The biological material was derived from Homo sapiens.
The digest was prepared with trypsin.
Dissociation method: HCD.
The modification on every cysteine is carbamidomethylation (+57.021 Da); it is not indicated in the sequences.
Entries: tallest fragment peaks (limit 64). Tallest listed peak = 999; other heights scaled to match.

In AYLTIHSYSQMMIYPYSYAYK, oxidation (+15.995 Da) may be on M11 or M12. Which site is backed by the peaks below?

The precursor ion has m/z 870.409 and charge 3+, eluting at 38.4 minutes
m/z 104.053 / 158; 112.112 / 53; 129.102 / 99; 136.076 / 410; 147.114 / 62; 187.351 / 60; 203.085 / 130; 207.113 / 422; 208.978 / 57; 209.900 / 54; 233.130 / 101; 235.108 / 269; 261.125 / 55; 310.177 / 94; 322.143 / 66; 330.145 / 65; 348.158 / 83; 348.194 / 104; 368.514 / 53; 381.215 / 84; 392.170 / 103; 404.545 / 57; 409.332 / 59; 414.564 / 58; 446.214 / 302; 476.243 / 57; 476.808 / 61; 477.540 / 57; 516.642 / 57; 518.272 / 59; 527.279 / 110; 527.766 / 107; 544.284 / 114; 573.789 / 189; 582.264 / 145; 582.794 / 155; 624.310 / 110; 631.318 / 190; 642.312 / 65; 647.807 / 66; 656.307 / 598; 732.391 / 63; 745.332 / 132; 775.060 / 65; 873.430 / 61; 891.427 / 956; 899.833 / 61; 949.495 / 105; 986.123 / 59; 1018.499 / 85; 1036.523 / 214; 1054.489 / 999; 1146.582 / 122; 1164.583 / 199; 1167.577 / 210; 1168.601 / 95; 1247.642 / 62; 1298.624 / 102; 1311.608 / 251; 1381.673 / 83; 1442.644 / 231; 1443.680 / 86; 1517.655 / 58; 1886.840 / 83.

M11 bears the modification, and the peptide is AYLTIHSYSQM(+15.99)MIYPYSYAYK. The ion evidence from b11^2+ at 656.307, y10 at 1298.624 and b11 at 1311.608 matches a modified M11 and not a modification on M12.

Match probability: 0.99
Assigned peaks: 147.11 is y1 | 310.18 is y2 | 381.22 is y3 | 544.28 is y4 | 631.32 is y5 | 891.43 is y7 | 446.21 is y7^2+ | 1054.49 is y8 | 1167.58 is y9 | 1298.62 is y10 | 235.11 is b2 | 348.19 is b3 | 949.50 is b8 | 1036.52 is b9 | 1164.58 is b10 | 582.79 is b10^2+ | 1311.61 is b11 | 656.31 is b11^2+ | 1442.64 is b12 | 129.10 is y1-H2O | 873.43 is y7-H2O | 1018.50 is b9-H2O | 1146.58 is b10-H2O | 573.79 is b10-H2O^2+ | 647.81 is b11-NH3^2+ | 207.11 is a2 | 233.13 is YP-CO internal | 261.13 is YP internal | 322.14 is SYA internal | 330.15 is PYS-H2O internal | 348.16 is PYS internal | 392.17 is M(+15.99)MI internal | 104.05 is immonium M | 136.08 is immonium Y